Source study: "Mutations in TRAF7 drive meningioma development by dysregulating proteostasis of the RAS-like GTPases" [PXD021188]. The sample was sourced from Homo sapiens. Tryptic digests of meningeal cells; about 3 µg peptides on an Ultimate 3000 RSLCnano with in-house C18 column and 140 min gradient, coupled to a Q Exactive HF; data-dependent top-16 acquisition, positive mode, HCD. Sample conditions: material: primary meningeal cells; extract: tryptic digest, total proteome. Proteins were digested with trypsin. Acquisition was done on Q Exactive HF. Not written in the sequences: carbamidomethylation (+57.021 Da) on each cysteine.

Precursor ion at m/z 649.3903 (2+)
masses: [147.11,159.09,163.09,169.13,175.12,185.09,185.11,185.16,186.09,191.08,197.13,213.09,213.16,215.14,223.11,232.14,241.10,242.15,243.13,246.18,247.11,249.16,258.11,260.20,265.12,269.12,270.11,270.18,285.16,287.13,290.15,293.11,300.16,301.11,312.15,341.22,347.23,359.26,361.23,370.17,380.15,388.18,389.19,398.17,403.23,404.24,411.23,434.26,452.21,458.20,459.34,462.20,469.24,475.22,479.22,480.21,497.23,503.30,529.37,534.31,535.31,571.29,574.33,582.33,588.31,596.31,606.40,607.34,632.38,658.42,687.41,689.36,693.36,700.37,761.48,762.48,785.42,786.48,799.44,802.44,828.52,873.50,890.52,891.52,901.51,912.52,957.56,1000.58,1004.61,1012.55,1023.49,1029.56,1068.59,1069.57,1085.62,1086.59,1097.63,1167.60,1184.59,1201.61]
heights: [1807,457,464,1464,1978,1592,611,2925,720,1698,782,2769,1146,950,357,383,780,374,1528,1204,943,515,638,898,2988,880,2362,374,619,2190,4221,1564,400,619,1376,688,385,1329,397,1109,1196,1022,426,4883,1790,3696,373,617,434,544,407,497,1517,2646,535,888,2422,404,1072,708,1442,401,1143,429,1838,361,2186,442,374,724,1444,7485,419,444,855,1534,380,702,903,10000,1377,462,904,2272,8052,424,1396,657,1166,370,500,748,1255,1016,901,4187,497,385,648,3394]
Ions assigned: 147.11 = y1 +K | 260.20 = y2 +L | 359.26 = y3 +V | 529.37 = y5 +GL | 658.42 = y6 +E | 828.52 = y8 +GL | 957.56 = y9 +E | 1085.62 = y10 +Q | 213.16 = b2 +VI | 341.22 = b3 +Q | 1068.59 = y10-NH3 | 534.31 = y10-H2O++ | 185.16 = a2
Candidate: VIQEGLEGLVLK
Chance of being right: 0.90
PTMs: none
Elemental formula: C59H104N14O18
Theoretical neutral mass: 1296.7653 Da
Explained intensity: 12%
Backbone bonds with an ion: 8 of 11
Source protein: DNA ligase 3 (LIG3, P49916)
Location: 649-660
Taxon: Homo sapiens
Neutral mass: 1296.766 Da
Residues the ladder does not order: V1-I2, G5-L6, G8-L9